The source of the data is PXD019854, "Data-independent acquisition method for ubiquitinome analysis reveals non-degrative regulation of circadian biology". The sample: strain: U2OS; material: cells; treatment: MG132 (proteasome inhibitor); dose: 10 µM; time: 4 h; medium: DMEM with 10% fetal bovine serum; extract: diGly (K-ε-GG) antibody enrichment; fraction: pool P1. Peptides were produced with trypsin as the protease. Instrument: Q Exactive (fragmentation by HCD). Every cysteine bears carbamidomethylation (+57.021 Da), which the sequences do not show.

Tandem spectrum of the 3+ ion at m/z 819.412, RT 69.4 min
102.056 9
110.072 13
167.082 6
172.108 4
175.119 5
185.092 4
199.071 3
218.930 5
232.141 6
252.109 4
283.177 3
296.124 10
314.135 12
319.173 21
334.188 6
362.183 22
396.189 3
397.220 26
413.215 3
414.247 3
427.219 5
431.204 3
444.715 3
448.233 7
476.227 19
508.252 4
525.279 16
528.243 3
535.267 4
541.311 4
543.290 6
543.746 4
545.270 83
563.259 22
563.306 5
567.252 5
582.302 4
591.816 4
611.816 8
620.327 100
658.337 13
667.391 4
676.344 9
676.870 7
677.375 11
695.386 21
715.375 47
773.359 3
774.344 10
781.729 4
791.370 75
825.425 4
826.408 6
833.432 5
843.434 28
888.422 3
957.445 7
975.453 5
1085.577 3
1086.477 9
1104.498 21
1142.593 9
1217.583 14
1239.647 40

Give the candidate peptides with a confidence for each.
[Gln->pyro-Glu]-QLHNSLDPSELPGK[GG]QGLPESGR, 99%

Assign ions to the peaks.
y(1) (175.119), y(2) (232.141), y(3) (319.173), y(5) (545.270), y(7) (715.375), y(8) (843.434), y(9) (1085.577), y(9)²⁺ (543.290), y(10) (1142.593), y(11) (1239.647), y(11)²⁺ (620.327), y(12)²⁺ (676.870), y(15)²⁺ (833.432), b(3) (362.183), b(4) (476.227), b(5) (563.259), b(6) (676.344), b(7) (791.370), b(7)²⁺ (396.189), b(8) (888.422), b(8)²⁺ (444.715), b(9) (975.453), b(10) (1104.498), b(11) (1217.583), y(5)-NH3 (528.243), y(8)-H2O (825.425), y(8)-NH3 (826.408), y(8)-H2O²⁺ (413.215), y(11)-NH3²⁺ (611.816), b(6)-H2O (658.337), b(7)-H2O (773.359), b(7)-NH3 (774.344), b(9)-H2O (957.445), b(10)-H2O²⁺ (543.746), a(3) (334.188), a(4) (448.233), a(5) (535.267), internal PS-H2O (167.082), internal PS (185.092), internal HN (252.109), internal PSE-H2O (296.124), internal PSE (314.135), internal PGK[GG] (397.220), internal PSEL (427.219), internal PGK[GG]Q (525.279), internal K[GG]QGL (541.311), internal PGK[GG]QG (582.302), internal PGK[GG]QGL (695.386), imm. E (102.056), imm. H (110.072), y(12)²⁺ isotope (677.375)